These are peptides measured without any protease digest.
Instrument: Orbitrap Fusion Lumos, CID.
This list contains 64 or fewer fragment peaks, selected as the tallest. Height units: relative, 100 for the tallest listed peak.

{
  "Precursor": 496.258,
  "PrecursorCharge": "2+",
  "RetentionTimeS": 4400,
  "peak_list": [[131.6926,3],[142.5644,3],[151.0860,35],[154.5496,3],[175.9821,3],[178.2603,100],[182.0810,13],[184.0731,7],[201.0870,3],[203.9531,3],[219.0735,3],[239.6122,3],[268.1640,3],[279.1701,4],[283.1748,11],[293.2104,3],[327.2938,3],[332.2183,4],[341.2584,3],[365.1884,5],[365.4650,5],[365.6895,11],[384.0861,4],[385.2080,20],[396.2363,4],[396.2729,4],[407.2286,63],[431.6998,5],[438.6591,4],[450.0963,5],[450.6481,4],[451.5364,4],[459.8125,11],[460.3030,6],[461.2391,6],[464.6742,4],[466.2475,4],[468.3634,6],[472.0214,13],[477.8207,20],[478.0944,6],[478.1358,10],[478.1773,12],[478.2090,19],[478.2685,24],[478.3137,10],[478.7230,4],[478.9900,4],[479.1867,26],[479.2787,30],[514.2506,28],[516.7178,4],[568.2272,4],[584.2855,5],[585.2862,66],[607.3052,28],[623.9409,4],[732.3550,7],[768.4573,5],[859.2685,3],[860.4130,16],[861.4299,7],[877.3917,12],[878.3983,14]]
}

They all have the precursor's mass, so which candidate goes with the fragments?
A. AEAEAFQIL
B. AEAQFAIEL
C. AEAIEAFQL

The answer is C.

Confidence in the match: high, 99%
Peak labels: 407.2286 y3 | 478.2685 y4 | 607.3052 y5 | 201.0870 b2 | 385.2080 b4 | 514.2506 b5 | 585.2862 b6 | 732.3550 b7 | 860.4130 b8 | 461.2391 y4-NH3